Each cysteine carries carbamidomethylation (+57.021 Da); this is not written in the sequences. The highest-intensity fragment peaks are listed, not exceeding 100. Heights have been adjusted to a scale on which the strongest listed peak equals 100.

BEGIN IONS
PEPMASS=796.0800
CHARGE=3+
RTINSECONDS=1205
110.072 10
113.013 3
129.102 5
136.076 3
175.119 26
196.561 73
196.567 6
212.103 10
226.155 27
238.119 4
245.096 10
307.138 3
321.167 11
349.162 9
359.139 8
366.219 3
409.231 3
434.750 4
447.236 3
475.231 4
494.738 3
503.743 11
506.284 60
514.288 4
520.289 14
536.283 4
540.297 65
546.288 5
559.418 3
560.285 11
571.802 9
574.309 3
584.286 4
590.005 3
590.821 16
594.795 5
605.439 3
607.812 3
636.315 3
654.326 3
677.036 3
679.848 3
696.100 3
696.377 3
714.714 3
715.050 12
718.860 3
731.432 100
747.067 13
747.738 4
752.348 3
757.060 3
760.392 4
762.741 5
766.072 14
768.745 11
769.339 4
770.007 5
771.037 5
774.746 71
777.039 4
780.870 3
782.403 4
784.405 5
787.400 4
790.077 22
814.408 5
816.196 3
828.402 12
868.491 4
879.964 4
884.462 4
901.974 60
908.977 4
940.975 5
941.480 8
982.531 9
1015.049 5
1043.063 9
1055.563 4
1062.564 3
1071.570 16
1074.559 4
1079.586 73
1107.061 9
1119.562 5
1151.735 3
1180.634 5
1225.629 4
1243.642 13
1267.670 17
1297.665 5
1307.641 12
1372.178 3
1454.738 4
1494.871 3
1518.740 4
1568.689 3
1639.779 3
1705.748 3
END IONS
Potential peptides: {"M[Oxidation]PGGPKPGGGPGLSTPGGHPKPPHR": "99%"}
Modifications: oxidation on M1 | Chemical formula: C104H164N34O29S | Error: +2.4 ppm | Backbone bonds with an ion: 16 of 24 | Protein: Splicing factor, proline- and glutamine-rich (SFPQ, P23246) | Residues: 212-236 | Neutral mass: 2385.218 Da
Marked peaks: 110.072 [immonium H] | 175.119 [y1] | 212.103 [internal PGG] | 226.155 [internal PK] | 238.119 [b3-CH4SO] | 245.096 [b2] | 349.162 [internal PGGH] | 359.139 [b4] | 366.219 [y6²⁺] | 409.231 [y3] | 434.750 [y7²⁺] | 475.231 [b11²⁺] | 494.738 [b12-H2O²⁺] | 503.743 [b12²⁺] | 506.284 [y4] | 520.289 [b6-CH4SO] | 540.297 [y10²⁺] | 560.285 [b13²⁺] | 574.309 [internal PGGHPK] | 584.286 [b6] | 590.821 [y11²⁺] | 594.795 [b14-H2O²⁺] | 654.326 [b15²⁺] | 714.714 [y23³⁺] | 731.432 [y6] | 747.067 [y24³⁺] | 774.746 [precursor-CH4SO³⁺] | 790.077 [precursor-H2O³⁺] | 828.402 [b19²⁺] | 868.491 [y7] | 901.974 [y19²⁺] | 940.975 [b21²⁺] | 941.480 [b21²⁺+i] | 982.531 [y9] | 1043.063 [y22²⁺] | 1055.563 [b13-CH4SO] | 1062.564 [y10-NH3] | 1071.570 [y23²⁺] | 1079.586 [y10] | 1119.562 [b13] | 1180.634 [y11] | 1243.642 [b15-CH4SO] | 1267.670 [y12] | 1307.641 [b15] | 1454.738 [b18-CH4SO] | 1518.740 [b18]

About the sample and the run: The analysed material came from Homo sapiens. Experimental condition: strain: HEK293; material: cells; fraction: 13. Proteins were cut into peptides with trypsin. Fragmentation was done with HCD.